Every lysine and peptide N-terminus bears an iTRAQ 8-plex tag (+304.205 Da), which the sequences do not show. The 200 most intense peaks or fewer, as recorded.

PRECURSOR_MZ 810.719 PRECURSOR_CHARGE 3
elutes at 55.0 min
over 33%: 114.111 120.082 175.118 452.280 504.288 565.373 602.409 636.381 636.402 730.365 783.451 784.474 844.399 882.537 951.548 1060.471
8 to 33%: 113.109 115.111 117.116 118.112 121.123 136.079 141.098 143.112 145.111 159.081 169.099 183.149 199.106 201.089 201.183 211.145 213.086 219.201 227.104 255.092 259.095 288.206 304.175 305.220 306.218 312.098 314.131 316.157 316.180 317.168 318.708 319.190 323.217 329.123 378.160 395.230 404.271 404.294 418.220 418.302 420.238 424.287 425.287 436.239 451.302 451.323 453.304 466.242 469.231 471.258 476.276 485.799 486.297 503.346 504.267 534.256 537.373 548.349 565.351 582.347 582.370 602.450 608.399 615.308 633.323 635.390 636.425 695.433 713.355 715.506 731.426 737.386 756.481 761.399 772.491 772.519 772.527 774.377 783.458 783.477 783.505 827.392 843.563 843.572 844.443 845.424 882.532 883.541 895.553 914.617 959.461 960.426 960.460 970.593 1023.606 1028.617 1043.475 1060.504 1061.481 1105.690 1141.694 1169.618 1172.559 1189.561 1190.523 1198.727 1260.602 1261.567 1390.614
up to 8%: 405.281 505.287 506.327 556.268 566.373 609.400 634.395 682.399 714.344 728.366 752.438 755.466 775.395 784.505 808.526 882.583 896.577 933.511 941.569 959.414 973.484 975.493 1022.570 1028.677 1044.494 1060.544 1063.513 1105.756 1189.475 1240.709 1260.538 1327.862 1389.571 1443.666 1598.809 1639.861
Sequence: FIAFVSAEAETDN[+0.9840]PESELR
How sure: toss-up, 60%
Peak identities: 636.402 is b3 | 730.365 is y6 | 452.280 is b1 | 882.537 is b5 | 565.373 is b2 | 951.548 is b6-18 | 114.111 is tag reporter | 175.118 is y1 | 504.288 is y4 | 288.206 is y2 | 783.477 is b4 | 113.109 is tag reporter | 117.116 is tag reporter | 827.392 is y7-18 | 713.355 is y6-17 | 1190.523 is y10 | 883.541 is b5 13C | 115.111 is tag reporter | 118.112 is tag reporter | 960.426 is y8 | 633.323 is y5 | 424.287 is a1 | 1390.614 is y12 | 1261.567 is y11 | 1043.475 is y9-18 | 608.399 is a3 | 537.373 is a2 | 615.308 is y5-18 | 317.168 is y5(2+) | 566.373 is b2 13C | 1240.709 is b9 | 505.287 is y4 13C | 609.400 is a3 13C

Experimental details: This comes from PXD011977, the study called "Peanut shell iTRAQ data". Source organism: Arachis hypogaea. Sample conditions: run type: fraction series; material: shell; extract: high-pH reversed-phase peptide fraction; itraq channels: mixed treatment conditions. Proteins were cut into peptides with trypsin. The measurements were made on TripleTOF 5600.